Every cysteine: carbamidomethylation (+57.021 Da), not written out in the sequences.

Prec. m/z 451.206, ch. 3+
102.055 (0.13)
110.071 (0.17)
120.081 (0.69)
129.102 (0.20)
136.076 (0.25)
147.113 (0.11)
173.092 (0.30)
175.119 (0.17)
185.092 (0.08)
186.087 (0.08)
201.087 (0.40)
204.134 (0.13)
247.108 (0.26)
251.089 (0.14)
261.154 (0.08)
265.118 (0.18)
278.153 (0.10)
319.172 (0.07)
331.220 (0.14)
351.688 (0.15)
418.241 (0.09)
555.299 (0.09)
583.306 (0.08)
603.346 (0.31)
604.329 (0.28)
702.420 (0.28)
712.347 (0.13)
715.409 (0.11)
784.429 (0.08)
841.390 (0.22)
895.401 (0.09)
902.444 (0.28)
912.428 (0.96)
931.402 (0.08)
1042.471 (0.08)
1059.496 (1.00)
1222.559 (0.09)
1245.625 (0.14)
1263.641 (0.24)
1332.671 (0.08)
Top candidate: EYFAEEHDRR (confidence 0.99)
Calculated mass: 1350.5953 Da
Matched intensity: 59%
Bond coverage: 8 of 9
Neutral mass: 1350.596 Da
Interpreted peaks:
  1059.496 y_8
  912.428 y_7
  120.081 F immonium
  201.087 internal AE
  173.092 internal AE-CO
  136.076 Y immonium
  841.390 y_6
  265.118 a_2
  175.119 y_1
  110.071 H immonium
  331.220 y_2
  712.347 y_5
  102.055 a_1
  895.401 y_7-NH3
  1222.559 y_9
  583.306 y_4
  1042.471 y_8-NH3

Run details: Sample organism: Nicotiana benthamiana. Peptides were generated by digestion with trypsin. Where isotope peaks gave a fragment's charge, it was converted to its singly charged m/z.